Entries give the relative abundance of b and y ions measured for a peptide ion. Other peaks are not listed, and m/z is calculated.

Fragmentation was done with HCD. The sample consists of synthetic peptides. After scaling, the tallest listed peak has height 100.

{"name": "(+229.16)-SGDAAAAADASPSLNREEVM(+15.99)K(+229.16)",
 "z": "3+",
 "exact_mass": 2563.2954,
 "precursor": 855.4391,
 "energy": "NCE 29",
 "mz": [317.202,376.276,489.251,560.288,631.325,702.362,773.399,803.427,844.436,959.463,971.969,1030.500,1038.533,1117.532],
 "I": [11,22,100,22,33,33,22,78,11,100,22,11,33,22],
 "assignment": ["b1","y1","b3","b4","b5","b6","b7","y12^2+","b8","b9","b18^2+","b10","y18^2+","b11"]}

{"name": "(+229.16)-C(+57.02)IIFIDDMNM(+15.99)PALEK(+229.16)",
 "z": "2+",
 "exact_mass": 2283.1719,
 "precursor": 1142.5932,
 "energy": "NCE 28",
 "mz": [376.276,390.201,503.285,505.318,616.369,618.402,763.437,786.492,876.521,933.528,991.548,1106.575,1178.611,1237.616,1293.638,1351.659,1408.665],
 "I": [67,42,58,33,100,25,67,75,50,8,50,33,17,8,17,8,8],
 "assignment": ["y1","b1","b2","y2","b3","y3","b4","y5","b5","y6","b6","b7","y8","b8","y9","b9","y10"]}

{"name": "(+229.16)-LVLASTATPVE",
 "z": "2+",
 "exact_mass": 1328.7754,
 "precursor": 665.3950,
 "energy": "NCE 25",
 "mz": [148.060,247.129,344.182,442.323,445.229,555.407,626.444,713.476,814.524,885.561,986.608],
 "I": [2,4,100,1,12,3,4,4,6,14,78],
 "assignment": ["y1","y2","y3","b2","y4","b3","b4","b5","b6","b7","b8"]}

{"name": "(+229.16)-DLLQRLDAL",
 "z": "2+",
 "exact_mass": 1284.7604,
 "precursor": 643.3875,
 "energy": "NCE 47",
 "mz": [132.102,203.139,318.166,345.197,428.266,458.281,484.808,542.322,571.365,577.840,587.351,699.424,715.410,828.494,855.525,941.578],
 "I": [11,8,2,81,20,100,3,20,77,2,15,25,8,22,3,23],
 "assignment": ["y1","y2","y3","b1","b5^2+","b2","b6^2+","b7^2+","b3","b8^2+","y5","b4","y6","y7","b5","y8"]}